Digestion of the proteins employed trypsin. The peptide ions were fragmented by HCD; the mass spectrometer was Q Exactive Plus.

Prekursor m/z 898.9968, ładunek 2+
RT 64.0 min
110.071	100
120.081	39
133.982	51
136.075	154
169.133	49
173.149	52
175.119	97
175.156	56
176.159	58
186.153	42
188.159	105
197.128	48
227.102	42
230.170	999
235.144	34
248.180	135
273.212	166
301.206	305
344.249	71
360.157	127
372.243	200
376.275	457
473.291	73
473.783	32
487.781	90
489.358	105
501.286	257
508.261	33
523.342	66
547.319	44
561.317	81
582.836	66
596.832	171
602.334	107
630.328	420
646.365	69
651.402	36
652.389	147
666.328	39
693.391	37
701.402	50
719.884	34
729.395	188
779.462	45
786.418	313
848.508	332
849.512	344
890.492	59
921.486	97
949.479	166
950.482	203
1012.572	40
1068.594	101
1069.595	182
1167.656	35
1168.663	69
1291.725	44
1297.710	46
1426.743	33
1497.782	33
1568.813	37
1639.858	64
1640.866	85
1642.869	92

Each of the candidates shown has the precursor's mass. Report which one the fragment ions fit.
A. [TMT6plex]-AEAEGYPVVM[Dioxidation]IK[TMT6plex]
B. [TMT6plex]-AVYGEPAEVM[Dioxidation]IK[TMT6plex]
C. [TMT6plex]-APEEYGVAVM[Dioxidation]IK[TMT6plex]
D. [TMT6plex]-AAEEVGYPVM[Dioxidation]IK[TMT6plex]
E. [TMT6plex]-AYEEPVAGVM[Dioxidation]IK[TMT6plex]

Final answer: D, [TMT6plex]-AAEEVGYPVM[Dioxidation]IK[TMT6plex].

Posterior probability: 90%
Ions assigned: immonium Y (136.08) | int. PV-CO (169.13) | int. PV (197.13) | tag ion (230.17) | a1 (273.21) | b1 (301.21) | a2 (344.25) | int. PVM[Dioxidation] (360.16) | b2 (372.24) | y1 (376.28) | a3 (473.29) | y2 (489.36) | b3 (501.29) | a4 (602.33) | b4 (630.33) | y3 (652.39) | a5 (701.40) | b5 (729.40) | b6 (786.42) | y5 (848.51) | y5 13C (849.51) | a7 (921.49) | b7 (949.48) | y7 (1068.59) | y8 (1167.66)